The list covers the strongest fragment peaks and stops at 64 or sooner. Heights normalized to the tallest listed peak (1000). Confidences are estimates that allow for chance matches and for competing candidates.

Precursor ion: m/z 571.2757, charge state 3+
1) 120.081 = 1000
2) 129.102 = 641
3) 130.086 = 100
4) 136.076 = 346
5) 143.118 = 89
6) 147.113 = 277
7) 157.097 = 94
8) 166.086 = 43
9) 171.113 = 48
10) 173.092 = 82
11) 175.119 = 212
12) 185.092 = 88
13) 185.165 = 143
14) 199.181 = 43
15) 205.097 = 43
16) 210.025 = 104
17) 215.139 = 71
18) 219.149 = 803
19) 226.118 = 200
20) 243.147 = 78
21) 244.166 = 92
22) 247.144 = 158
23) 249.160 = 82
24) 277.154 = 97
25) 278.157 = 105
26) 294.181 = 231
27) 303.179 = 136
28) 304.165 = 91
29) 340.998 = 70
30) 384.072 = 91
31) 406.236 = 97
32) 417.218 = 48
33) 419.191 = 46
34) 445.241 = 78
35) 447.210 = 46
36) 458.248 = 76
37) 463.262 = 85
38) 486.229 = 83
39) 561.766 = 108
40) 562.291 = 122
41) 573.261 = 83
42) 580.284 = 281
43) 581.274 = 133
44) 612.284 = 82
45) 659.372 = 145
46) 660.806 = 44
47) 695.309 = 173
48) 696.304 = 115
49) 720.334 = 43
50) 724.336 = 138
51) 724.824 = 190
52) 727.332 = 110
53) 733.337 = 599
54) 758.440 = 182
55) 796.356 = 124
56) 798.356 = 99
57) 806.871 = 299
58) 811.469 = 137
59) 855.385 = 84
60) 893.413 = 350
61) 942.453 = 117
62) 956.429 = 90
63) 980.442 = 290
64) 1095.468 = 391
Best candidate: VFGANKN[Deamidated]SPTDYNGAR
Match confidence: 98%
Formula: C73H110N22O26
Mass error: +5.3 ppm
Intensity explained: 57%
Backbone bonds with an ion: 13 of 15
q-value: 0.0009
Residues the ladder does not order: A4-N5, G14-A15
Annotation: 120.081 (imm. F); 136.076 (imm. Y); 157.097 (internal SP-CO); 175.119 (y1); 185.092 (internal SP); 205.097 (internal FG); 219.149 (a2); 243.147 (internal NK); 247.144 (b2); 303.179 (y3); 304.165 (b3); 417.218 (y4); 447.210 (y8^2+); 580.284 (y5); 612.284 (y11^2+); 695.309 (y6); 724.336 (y14-H2O^2+); 724.824 (b14-H2O^2+); 733.337 (y14^2+); 796.356 (y7); 798.356 (y15-NH3^2+); 806.871 (y15^2+); 893.413 (y8); 980.442 (y9); 1095.468 (y10)

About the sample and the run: The digest was prepared with trypsin. Fragmentation method: HCD.